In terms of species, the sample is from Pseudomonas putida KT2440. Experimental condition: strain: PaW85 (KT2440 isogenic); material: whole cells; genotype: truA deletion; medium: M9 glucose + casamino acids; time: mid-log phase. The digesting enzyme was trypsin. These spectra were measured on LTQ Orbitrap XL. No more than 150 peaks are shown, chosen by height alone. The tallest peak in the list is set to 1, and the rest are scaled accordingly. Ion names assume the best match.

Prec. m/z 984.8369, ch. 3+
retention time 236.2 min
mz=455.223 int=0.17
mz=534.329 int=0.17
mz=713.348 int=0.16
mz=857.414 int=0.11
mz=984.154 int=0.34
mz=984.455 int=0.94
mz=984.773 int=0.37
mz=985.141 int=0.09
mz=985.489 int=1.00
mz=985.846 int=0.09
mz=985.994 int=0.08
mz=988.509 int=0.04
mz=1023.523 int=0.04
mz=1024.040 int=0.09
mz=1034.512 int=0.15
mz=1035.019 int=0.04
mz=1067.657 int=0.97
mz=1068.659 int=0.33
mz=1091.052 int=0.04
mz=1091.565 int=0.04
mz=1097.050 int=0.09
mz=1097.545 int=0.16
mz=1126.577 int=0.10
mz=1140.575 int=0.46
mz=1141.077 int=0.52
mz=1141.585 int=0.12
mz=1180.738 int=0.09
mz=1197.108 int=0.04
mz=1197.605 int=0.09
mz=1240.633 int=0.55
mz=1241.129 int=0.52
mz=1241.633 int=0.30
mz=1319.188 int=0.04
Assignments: 455.22 b6-18, 534.33 y10(2+), 1023.52 y19(2+), 1067.66 y10, 1068.66 y10 iso1, 1097.05 y20(2+), 1097.55 y20(2+) iso1, 1140.58 y21(2+), 1141.08 y21(2+) iso1, 1141.59 y21(2+) iso2, 1180.74 y11, 1197.11 y22(2+), 1197.61 y22(2+) iso1, 1240.63 y23(2+), 1241.13 y23(2+) iso1, 1241.63 y23(2+) iso2
Ranked matches:
- AGTSGVSISFAGEDDSYQLPAIEALLGRK 0.90
Mods: none | Error: +0.4 ppm | Neutral mass: 2951.489 Da | Stretches of unproven order: A1-V6, A11-Q18, P20-K29